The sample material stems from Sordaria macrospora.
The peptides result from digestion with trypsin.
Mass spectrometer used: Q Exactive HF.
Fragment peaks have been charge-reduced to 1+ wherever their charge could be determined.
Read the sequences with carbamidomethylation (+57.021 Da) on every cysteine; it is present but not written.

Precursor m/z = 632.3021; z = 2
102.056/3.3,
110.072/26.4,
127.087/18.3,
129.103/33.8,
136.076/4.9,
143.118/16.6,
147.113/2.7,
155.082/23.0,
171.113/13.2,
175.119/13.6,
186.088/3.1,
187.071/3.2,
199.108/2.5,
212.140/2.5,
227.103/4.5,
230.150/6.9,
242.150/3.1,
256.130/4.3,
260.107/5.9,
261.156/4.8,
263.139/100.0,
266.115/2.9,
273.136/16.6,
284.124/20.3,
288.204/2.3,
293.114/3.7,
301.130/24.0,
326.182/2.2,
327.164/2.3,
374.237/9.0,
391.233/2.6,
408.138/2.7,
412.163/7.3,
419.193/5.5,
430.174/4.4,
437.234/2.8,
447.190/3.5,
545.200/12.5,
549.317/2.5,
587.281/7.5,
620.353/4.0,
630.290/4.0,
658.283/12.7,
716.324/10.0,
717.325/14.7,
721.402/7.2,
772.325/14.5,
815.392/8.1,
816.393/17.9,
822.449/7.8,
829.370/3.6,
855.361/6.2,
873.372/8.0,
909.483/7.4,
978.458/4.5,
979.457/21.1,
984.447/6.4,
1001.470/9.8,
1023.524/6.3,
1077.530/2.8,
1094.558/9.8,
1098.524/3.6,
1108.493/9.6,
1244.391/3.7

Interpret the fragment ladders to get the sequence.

The precursor appears at m/z 632.3021 with charge 2+; its neutral mass is 1262.590 Da.

The b series goes from the N-terminus, and its starting value is a proton (1.007):
b2 301.130: +300.123 = a mass that would fit H + Y, or N + W
b3 430.174: +129.044 = E
b4 545.200: +115.026 = D
b5 658.283: +113.083 = L/I
b6 772.325: +114.042 = N
b7 873.372: +101.047 = T
b8 1001.470: +128.098 = K
b9 1098.524: +97.054 = P
(MH+ - H2O) less the final b ion: 147.06 = F

Result: (300.123 Da)EDLNTKPF, incomplete where a mass is shown. L stands for leucine or isoleucine, which have the same mass.

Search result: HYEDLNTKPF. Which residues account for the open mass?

300.123: HY, 300.122 by calculation
Calculated mass 1262.593 Da; observed 1262.590 Da.

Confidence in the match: 99%
Peak identities:
102.06: imm. E
110.07: imm. H
136.08: imm. Y
212.14: internal TK-H2O
230.15: internal TK
263.14: y2
273.14: a2
293.11: internal YE
301.13: b2
391.23: y3
408.14: internal YED
412.16: b3-H2O
430.17: b3
545.20: b4
630.29: a5
658.28: b5
772.33: b6
855.36: b7-H2O
873.37: b7
984.45: b8-NH3
1001.47: b8
1098.52: b9